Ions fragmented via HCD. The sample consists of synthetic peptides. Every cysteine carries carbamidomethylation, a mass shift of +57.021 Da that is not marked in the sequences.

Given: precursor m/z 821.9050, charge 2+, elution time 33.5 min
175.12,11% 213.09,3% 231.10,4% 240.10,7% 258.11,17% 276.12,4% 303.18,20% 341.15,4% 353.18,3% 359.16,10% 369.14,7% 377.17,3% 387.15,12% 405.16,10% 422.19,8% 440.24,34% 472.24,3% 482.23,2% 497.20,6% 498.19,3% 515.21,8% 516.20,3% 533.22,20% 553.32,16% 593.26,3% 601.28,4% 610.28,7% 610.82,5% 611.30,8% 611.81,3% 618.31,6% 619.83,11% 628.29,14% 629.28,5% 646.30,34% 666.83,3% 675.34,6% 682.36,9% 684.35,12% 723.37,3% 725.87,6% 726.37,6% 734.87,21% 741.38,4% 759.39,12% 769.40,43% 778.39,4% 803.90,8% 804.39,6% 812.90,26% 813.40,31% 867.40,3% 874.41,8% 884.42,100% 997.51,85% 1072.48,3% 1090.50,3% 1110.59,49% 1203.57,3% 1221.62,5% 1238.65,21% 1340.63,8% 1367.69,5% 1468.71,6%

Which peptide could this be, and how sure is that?
1. SSTEQLIDSEIHQR 0.99

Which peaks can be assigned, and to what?
| m/z | ion |
|---|---|
| 175.12 | y1+ |
| 213.09 | internal TE-H2O |
| 231.10 | internal TE |
| 258.11 | b3-H2O+ |
| 276.12 | b3+ |
| 303.18 | y2+ |
| 341.15 | internal TEQ-H2O |
| 359.16 | internal TEQ |
| 387.15 | b4-H2O+ |
| 405.16 | b4+ |
| 440.24 | y3+ |
| 472.24 | internal TEQL |
| 515.21 | b5-H2O+ |
| 533.22 | b5+ |
| 553.32 | y4+ |
| 610.82 | y10-H2O++ |
| 618.31 | a6+ |
| 619.83 | y10++ |
| 628.29 | b6-H2O+ |
| 629.28 | b6-NH3+ |
| 646.30 | b6+ |
| 675.34 | y11-H2O++ |
| 682.36 | y5+ |
| 684.35 | y11++ |
| 725.87 | y12-H2O++ |
| 726.37 | y12-NH3++ |
| 734.87 | y12++ |
| 741.38 | b7-H2O+ |
| 759.39 | b7+ |
| 769.40 | y6+ |
| 778.39 | y13++ |
| 812.90 | p-H2O++ |
| 813.40 | p-NH3++ |
| 867.40 | y7-NH3+ |
| 874.41 | b8+ |
| 884.42 | y7+ |
| 997.51 | y8+ |
| 1072.48 | b10-H2O+ |
| 1110.59 | y9+ |
| 1203.57 | b11+ |
| 1221.62 | y10-NH3+ |
| 1238.65 | y10+ |
| 1340.63 | b12+ |
| 1367.69 | y11+ |